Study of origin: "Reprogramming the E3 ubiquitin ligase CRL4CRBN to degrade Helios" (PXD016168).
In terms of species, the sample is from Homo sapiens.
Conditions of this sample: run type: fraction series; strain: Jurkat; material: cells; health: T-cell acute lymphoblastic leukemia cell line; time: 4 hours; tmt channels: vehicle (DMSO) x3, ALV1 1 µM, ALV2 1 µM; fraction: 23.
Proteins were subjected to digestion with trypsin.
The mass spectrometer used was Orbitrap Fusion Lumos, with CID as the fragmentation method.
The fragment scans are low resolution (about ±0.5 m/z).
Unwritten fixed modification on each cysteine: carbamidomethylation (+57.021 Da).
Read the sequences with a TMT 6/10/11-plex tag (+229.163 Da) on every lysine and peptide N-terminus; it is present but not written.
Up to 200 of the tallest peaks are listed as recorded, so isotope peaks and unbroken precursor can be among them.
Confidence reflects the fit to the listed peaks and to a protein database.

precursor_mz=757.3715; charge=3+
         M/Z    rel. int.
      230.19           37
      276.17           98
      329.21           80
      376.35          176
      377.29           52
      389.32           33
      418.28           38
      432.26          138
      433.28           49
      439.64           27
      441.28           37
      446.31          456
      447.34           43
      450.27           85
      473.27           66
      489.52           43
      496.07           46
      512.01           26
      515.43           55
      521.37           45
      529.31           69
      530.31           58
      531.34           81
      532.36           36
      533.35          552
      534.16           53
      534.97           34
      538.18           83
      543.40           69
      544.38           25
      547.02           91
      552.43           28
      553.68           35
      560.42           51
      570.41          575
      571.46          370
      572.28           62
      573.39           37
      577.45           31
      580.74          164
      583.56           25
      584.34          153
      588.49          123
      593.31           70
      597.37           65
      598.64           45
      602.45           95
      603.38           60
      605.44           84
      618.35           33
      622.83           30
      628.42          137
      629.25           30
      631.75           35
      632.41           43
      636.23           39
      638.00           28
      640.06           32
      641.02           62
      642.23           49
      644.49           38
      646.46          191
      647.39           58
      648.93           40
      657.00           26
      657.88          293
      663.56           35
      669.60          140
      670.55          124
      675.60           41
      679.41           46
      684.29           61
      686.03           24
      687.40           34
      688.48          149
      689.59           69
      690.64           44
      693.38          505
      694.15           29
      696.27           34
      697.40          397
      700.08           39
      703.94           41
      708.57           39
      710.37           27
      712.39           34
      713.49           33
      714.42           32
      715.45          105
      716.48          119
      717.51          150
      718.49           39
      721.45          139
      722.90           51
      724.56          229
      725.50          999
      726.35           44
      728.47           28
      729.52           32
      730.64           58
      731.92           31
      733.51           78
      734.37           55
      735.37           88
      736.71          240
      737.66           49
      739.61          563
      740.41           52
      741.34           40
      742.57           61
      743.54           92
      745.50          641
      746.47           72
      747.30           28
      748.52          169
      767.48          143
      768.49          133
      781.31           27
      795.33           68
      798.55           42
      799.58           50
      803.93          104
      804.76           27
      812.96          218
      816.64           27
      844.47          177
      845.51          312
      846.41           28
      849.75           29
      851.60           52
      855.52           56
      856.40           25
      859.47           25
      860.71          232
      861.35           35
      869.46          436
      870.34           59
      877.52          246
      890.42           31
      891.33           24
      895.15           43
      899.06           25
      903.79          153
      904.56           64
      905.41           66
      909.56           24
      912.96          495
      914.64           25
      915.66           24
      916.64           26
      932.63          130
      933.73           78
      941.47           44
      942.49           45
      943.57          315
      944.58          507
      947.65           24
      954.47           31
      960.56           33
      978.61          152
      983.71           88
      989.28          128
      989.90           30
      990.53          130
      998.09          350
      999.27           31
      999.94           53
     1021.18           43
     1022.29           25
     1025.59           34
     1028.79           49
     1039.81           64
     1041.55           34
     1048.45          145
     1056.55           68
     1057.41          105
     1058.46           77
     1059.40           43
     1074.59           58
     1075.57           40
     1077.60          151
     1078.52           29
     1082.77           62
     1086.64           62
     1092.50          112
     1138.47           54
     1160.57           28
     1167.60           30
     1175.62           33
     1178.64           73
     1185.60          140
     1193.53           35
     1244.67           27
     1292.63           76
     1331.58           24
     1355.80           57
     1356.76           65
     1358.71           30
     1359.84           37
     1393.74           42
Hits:
* VAEVDCSSTNTCALSGLTR	99%
Modified residues: only the fixed ones
Monoisotopic mass: 2269.0881 Da
Mass error: +2.0 ppm
Explained intensity: 35%
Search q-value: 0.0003
Protein's organism: Homo sapiens
Measured neutral mass: 2269.093 Da
Fragment assignments: 276.17 = y_2, 389.32 = y_3, 446.31 = y_4, 533.35 = y_5, 646.46 = y_6, 717.51 = y_7, 877.52 = y_8, 978.61 = y_9, 1092.50 = y_10, 547.02 = y_10^2, 329.21 = b_1, 529.31 = b_3, 628.42 = b_4, 743.54 = b_5, 990.53 = b_7, 1077.60 = b_8, 1178.64 = b_9, 1292.63 = b_10, 1393.74 = b_11, 697.40 = b_11^2, 869.46 = b_14^2, 912.96 = b_15^2, 998.09 = b_17^2, 1048.45 = b_18^2, 588.49 = y_11-H2O^2, 725.50 = b_5-H2O, 688.48 = b_11-H2O^2, 803.93 = b_13-H2O^2, 932.63 = b_16-H2O^2, 989.28 = b_17-H2O^2, 715.45 = a_5, 812.96 = b_13^2 or y_15-H2O^2, 447.34 = y_4 13C, 534.16 = y_5 13C, 629.25 = b_4 13C, 647.39 = y_6 13C, 718.49 = y_7 13C, 726.35 = b_5-H2O 13C, 1078.52 = b_8 13C